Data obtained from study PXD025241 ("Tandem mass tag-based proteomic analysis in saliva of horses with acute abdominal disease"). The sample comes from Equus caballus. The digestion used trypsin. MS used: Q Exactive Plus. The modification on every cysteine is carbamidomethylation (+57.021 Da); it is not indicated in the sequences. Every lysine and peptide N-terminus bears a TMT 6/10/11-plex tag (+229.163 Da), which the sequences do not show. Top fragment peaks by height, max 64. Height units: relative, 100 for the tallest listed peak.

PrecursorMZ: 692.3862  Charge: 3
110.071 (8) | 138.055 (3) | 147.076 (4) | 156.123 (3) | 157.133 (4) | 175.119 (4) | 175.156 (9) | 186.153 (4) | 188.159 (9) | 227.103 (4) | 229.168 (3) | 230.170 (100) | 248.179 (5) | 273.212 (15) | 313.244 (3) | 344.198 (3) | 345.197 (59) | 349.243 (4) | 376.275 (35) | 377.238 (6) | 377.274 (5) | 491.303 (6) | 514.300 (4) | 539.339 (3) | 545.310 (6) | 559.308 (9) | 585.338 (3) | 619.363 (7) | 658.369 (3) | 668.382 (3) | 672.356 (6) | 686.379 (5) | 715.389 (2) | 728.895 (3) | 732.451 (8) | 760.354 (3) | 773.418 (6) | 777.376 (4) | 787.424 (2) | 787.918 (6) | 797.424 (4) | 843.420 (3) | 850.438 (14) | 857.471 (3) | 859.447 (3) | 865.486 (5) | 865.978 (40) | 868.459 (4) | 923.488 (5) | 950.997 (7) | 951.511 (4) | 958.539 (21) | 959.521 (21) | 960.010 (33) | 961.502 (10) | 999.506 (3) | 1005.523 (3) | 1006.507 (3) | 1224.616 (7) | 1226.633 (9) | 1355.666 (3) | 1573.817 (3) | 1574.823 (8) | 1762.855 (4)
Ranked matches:
1) DPGTCKPELQDK	99%
Mods: only the fixed ones
Precursor mass error: +1.5 ppm
Bond coverage: 7 of 11
Protein: Fc gamma binding protein (FCGBP, A0A3Q2I7S8)
Position in protein: 1142-1153
Neutral mass: 2074.137 Da
Cleavage: one end was not made by the enzyme
Order taken from the database: P2-C5, P7-E8
Explained peaks: cleaved tag (230.170), b1 (345.197), y1 (376.275), y2 (491.303), b6++ (559.308), y3 (619.363), b8++ (672.356), precursor-H2O+++ (686.379), b9++ (728.895), y4 (732.451), b5 (760.354), int. PGTCK (773.418), b11++ (850.438), y11-NH3++ (857.471), y11++ (865.978), y6 (958.539)